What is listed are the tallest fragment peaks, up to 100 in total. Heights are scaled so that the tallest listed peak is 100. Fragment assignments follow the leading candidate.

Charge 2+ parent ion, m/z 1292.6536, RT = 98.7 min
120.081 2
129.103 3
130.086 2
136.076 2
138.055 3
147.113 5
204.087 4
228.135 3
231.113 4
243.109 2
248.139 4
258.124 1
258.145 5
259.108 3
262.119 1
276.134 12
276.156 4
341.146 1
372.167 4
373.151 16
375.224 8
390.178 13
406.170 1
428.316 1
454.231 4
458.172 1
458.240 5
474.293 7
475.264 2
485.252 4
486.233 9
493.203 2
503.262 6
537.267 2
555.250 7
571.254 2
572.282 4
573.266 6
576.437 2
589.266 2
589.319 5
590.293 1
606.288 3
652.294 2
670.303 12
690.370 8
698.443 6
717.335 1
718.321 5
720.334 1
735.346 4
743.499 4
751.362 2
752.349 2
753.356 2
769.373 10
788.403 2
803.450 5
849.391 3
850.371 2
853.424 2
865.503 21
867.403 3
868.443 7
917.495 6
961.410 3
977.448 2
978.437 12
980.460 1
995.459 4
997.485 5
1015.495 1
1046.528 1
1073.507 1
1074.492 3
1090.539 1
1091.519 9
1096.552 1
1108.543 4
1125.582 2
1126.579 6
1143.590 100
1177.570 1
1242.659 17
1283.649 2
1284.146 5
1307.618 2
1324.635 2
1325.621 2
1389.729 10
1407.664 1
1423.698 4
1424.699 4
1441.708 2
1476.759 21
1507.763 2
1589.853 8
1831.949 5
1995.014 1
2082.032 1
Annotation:
1143.590	y10
1476.759	y13
1242.659	y11
373.151	b3-NH3
390.178	b3
670.303	int. PENLTD
978.437	b8-NH3
276.134	b2
1389.729	y12
1091.519	b9-NH3
486.233	b4-NH3
690.370	y6
1589.853	y14
375.224	y3
474.293	y4
573.266	b5-NH3
503.262	b4
917.495	y8
258.145	y2-H2O
147.113	y1
1831.949	y16
589.319	y5
1284.146	p-NH3 2+
803.450	y7
1424.699	b12-H2O isotope
276.156	y2
1108.543	b9
485.252	b4-H2O
1423.698	b12-H2O
572.282	b5-H2O
454.231	int. PENL
995.459	b8
248.139	a2
735.346	b6-H2O
372.167	b3-H2O
228.135	int. NL
867.403	b7
849.391	b7-H2O
259.108	b2-NH3
129.103	y1-H2O
1283.649	p-H2O 2+
753.356	b6
850.371	b7-NH3
243.109	int. NQ
977.448	b8-H2O
1324.635	b11-H2O
130.086	y1-NH3
493.203	int. SYNQ
1325.621	b11-NH3
1125.582	y10-H2O
136.076	imm. Y
475.264	a4
120.081	imm. F
1441.708	b12
1090.539	b9-H2O
262.119	int. FN
2082.032	y18
341.146	int. PEN
590.293	b5
1046.528	y9
406.170	int. YNQ
1995.014	y17
258.124	b2-H2O
1177.570	b10-H2O
Peptide call: QFNLSYNQLSFVPENLTDVVEK - near certain, 99%
Calculated monoisotopic mass: 2583.2857 Da; Precursor error: +2.7 ppm; Matched intensity: 76%; Source protein: Leucine-rich repeat serine/threonine-protein kinase 2 (LRRK2, Q5S007); Organism: Homo sapiens; Measured neutral mass: 2583.293 Da; Stretches of unproven order: Q1-F2

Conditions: The sample was taken from Homo sapiens. Recorded for this sample: material: kidney tissue; method: LC-MS/MS, Q Exactive HF. Cleaved with trypsin. Method used for fragmentation: HCD.